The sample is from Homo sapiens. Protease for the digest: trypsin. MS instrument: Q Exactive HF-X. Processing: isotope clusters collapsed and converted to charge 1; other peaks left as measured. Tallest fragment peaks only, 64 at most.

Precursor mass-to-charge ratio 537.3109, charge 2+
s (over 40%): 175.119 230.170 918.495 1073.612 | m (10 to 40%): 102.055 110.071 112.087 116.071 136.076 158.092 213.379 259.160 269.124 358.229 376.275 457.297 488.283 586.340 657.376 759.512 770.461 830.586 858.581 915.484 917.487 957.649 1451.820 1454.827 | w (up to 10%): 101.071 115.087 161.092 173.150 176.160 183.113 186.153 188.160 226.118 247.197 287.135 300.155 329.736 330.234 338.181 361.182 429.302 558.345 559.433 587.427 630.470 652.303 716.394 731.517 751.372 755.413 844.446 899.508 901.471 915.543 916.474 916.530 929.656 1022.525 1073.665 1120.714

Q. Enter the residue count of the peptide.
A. Its length is 7 residues.

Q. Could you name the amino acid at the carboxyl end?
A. R = arginine.

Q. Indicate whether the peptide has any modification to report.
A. Yes, record a TMT 6/10/11-plex tag on the N-terminus.

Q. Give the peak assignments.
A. {"175.119": "y1", "488.283": "y4", "716.394": "y6", "358.229": "b1", "457.297": "b2", "586.340": "b3", "657.376": "b4", "770.461": "b5", "899.508": "b6", "158.092": "y1-NH3", "287.135": "y2-NH3", "330.234": "a1", "429.302": "a2", "558.345": "a3", "1073.612": "precursor", "300.155": "int(VEA)", "101.071": "imm(Q)", "102.055": "imm(E)", "112.087": "imm(R-NH3)", "230.170": "cleaved tag"}

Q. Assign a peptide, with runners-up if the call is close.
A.
1. (tmt)-QVEALER (95%)

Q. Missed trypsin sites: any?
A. Zero.

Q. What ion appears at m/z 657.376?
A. m/z 657.376 corresponds to b4, i.e. the first 4 residues (QVEA), charge 1+.

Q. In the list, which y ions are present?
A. y1, y4 and y6.